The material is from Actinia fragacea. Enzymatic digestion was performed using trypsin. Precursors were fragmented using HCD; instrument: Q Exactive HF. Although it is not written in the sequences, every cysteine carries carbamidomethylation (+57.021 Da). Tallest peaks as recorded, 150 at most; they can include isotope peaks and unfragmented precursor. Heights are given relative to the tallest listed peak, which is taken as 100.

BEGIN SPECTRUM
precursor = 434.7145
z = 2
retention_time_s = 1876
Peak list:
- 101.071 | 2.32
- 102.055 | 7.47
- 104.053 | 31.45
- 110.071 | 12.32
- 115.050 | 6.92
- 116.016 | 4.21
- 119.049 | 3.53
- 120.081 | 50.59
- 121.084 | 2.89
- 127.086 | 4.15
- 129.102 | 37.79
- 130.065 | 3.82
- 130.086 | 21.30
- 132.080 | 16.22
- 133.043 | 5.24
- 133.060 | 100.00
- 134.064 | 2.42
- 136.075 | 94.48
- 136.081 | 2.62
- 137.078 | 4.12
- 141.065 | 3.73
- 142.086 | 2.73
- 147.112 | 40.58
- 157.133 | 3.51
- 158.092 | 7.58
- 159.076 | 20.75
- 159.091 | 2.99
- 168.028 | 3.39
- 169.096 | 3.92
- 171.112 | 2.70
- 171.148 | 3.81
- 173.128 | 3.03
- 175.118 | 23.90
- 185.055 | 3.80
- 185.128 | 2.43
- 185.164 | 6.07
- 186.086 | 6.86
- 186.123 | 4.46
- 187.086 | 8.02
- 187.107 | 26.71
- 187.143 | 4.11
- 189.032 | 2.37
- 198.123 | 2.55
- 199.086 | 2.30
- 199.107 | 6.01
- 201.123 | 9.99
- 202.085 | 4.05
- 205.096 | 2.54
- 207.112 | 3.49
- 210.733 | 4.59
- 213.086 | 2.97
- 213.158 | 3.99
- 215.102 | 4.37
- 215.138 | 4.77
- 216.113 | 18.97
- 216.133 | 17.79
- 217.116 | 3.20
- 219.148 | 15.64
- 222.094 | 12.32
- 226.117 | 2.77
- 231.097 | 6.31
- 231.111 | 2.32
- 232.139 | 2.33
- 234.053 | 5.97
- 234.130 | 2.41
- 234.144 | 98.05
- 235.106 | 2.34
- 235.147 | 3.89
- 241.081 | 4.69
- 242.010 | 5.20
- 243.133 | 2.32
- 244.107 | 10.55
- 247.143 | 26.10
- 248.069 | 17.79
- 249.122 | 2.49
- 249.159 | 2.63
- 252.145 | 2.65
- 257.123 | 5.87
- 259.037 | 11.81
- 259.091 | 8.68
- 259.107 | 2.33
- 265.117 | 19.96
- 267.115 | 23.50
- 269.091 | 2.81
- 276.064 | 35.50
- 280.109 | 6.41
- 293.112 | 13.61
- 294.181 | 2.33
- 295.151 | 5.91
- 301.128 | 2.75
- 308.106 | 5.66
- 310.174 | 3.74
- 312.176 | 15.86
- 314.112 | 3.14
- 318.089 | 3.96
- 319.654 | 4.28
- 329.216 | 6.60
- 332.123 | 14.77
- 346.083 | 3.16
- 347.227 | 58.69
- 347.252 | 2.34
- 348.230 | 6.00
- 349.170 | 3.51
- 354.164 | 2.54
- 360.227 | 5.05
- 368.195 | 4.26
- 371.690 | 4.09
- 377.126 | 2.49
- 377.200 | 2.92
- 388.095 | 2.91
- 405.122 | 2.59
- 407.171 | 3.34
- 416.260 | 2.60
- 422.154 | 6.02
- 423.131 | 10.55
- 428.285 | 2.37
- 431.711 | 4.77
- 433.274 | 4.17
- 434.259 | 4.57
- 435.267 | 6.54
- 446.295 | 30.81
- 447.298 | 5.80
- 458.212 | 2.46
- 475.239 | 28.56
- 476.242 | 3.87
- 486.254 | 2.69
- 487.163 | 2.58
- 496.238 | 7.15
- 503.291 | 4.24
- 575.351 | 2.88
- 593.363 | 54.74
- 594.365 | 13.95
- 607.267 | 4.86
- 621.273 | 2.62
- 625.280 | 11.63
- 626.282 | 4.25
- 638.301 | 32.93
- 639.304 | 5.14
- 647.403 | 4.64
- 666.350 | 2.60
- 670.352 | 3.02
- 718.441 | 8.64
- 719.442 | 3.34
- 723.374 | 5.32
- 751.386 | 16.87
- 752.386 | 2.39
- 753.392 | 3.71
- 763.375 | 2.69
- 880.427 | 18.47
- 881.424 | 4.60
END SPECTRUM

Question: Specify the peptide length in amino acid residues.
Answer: 7 residues.

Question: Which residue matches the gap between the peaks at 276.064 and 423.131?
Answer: The match is phenylalanine (F): gap 147.067, residue mass 147.068.

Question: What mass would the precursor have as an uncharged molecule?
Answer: Computed: 867.414 Da. Method: (m/z − 1.00728) × 2.

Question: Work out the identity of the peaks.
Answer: Imm-F (120.081) | Imm-F isotope (121.084) | y1-18 (129.102) | y1-17 (130.086) | Imm-C(cam) (133.043) | y1 (147.112) | y4-17^2 (215.138) | y2-18 (216.133) | y2 (234.144) | y2 isotope (235.147) | a2 (248.069) | b2 (276.064) | y3-18 (329.216) | y3 (347.227) | y3 isotope (348.230) | int(FVL) (360.227) | y6-18^2 (368.195) | y6^2 (377.200) | b3-18 (405.122) | int(CFV) (407.171) | b3 (423.131) | y4-18 (428.285) | y4 (446.295) | y4 isotope (447.298) | y5-18 (575.351) | y5 (593.363) | y5 isotope (594.365) | y6 (753.392)

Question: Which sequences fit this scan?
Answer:
1) DCFVLSK | 0.99

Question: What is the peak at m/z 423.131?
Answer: The ion b3 gives the peak at m/z 423.131; it corresponds to the first 3 residues (DCF), charge 1+.

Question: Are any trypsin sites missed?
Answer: No.

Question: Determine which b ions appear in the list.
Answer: b2 and b3.

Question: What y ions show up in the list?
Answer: y1, y2, y3, y4, y5 and y6.